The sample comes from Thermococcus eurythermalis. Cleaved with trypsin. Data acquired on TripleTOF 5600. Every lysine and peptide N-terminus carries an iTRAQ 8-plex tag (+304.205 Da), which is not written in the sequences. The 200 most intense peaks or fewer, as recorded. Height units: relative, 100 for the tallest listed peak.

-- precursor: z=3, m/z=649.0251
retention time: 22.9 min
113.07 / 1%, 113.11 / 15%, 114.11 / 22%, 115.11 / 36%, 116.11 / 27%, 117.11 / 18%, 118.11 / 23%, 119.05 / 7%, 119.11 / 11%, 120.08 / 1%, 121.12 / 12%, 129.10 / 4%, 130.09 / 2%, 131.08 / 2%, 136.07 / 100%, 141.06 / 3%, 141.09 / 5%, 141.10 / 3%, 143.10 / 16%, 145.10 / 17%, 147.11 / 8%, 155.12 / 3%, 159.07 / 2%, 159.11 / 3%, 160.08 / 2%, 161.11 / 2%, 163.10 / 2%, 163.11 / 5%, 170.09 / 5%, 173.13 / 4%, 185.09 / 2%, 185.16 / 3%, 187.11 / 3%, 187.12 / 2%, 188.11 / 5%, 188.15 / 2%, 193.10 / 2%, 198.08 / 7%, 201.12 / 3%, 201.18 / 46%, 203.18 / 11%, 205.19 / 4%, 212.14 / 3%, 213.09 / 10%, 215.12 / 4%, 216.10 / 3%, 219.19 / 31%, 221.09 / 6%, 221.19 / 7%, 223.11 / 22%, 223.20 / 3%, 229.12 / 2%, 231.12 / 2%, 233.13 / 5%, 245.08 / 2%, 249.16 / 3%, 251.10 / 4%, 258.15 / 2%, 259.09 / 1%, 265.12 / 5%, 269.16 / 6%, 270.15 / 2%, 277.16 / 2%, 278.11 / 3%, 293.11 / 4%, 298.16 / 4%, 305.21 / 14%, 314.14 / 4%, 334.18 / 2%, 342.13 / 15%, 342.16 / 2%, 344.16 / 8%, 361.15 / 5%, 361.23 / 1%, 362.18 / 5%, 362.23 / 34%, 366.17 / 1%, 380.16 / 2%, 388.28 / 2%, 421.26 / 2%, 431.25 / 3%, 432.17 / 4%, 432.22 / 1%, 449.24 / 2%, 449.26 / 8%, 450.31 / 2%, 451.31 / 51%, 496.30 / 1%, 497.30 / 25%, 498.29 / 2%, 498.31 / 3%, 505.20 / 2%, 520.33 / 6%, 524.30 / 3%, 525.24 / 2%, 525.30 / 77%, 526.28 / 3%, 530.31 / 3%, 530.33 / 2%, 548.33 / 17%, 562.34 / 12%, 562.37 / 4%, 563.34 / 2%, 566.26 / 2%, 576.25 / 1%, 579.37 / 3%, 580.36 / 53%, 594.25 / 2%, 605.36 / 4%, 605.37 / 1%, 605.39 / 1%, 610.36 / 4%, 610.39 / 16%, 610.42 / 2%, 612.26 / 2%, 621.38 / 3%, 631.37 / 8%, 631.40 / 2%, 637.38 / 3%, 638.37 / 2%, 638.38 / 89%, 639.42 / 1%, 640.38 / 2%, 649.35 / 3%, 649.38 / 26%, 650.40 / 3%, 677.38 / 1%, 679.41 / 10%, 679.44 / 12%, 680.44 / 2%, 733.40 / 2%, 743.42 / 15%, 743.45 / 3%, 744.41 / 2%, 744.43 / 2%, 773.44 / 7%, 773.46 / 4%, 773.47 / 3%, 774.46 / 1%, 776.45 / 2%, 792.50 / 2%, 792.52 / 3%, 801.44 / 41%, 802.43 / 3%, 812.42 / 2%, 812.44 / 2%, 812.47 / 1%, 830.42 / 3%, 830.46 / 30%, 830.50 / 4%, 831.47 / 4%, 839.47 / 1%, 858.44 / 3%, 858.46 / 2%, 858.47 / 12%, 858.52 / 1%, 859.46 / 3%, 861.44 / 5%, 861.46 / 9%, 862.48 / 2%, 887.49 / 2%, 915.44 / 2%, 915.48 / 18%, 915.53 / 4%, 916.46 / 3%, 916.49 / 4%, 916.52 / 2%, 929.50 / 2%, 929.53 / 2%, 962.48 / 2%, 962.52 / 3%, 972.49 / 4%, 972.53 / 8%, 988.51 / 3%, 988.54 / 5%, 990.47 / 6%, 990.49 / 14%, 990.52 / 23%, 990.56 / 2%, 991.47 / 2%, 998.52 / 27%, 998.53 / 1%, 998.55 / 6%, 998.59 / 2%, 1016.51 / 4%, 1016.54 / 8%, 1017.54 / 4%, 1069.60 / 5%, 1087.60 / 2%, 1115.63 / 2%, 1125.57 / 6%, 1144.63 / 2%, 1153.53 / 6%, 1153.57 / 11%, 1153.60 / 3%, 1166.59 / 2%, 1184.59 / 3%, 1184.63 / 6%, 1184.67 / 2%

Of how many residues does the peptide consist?
12 residues long.

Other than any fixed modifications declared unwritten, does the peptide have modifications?
No, there is none to report.

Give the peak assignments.
136.07: Y immonium | 638.38: b3 | 525.30: b2 | 580.36: y2 | 451.31: y1 | 801.44: b4 | 115.11: reporter | 362.23: b1 | 830.46: y4 | 116.11: reporter | 998.52: b7-H2O | 497.30: a2 | 118.11: reporter | 223.11: SY-CO internal | 114.11: reporter | 117.11: reporter | 915.48: b6 | 610.39: a3 | 743.42: y3 | 113.11: reporter | 121.12: reporter | 562.34: y2-H2O | 858.47: b5 | 119.11: reporter | 1016.54: b7 | 198.08: GGT-H2O internal | 221.09: YG internal | 1184.63: b9-H2O | 1069.60: y7-H2O | 265.12: YE-CO internal | 251.10: SY internal | 173.13: TV-CO internal | 293.11: YE internal | 278.11: YGG internal | 201.12: TV internal | 187.11: VS internal | 141.06: GT-H2O internal | 216.10: GGT internal | 744.41: y3 isotope | 929.53: y5 | 887.49: a6 | 334.18: LYG internal | 1087.60: y7 | 131.08: GT-CO internal | 193.10: YG-CO internal | 812.44: y4-H2O | 563.34: y2-H2O isotope | 159.07: GT internal

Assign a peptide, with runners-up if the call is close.
GYLYGGTVSYEK [good, 90%]

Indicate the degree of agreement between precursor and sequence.
Theoretical m/z 649.0224; mass error +4.1 ppm.

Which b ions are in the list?
b1, b2, b3, b4, b5, b6 and b7.